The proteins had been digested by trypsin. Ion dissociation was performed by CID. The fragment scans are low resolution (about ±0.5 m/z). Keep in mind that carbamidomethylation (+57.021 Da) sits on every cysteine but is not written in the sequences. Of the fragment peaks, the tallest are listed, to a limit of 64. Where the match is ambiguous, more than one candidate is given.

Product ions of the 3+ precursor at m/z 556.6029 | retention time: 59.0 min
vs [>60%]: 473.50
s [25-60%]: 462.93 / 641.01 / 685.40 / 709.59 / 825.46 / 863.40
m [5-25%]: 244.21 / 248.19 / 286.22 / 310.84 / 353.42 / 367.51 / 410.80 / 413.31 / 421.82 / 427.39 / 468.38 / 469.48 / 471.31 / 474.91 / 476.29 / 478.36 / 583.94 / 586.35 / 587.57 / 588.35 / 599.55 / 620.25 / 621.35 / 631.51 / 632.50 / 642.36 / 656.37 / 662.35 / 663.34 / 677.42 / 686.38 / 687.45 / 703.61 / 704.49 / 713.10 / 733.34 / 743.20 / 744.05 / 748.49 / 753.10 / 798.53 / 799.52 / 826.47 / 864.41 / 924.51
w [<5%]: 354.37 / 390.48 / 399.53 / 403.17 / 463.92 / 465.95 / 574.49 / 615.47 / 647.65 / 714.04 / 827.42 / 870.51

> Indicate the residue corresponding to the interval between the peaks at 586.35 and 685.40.
The match is valine (V): gap 99.05, residue mass 99.07.

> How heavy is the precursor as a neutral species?
(m/z − 1.00728) × 3 = 1666.787 Da.

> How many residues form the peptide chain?
The peptide is 14 residues long.

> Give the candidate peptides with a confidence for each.
YSHNACHLVDNLPK
Certainty: 0.99
Not ruled out: nothing close

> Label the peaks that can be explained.
y2 244.21; y4 471.31; y5 586.35; y6 685.40; y7 798.53; y8++ 468.38; y10++ 583.94; y11++ 641.01; y12++ 709.59; y12+++ 473.50; y13++ 753.10; b6 733.34; b6++ 367.51; b7 870.51; b10++ 599.55; b11++ 656.37; b12++ 713.10; y6 isotope 686.38; y7 isotope 799.52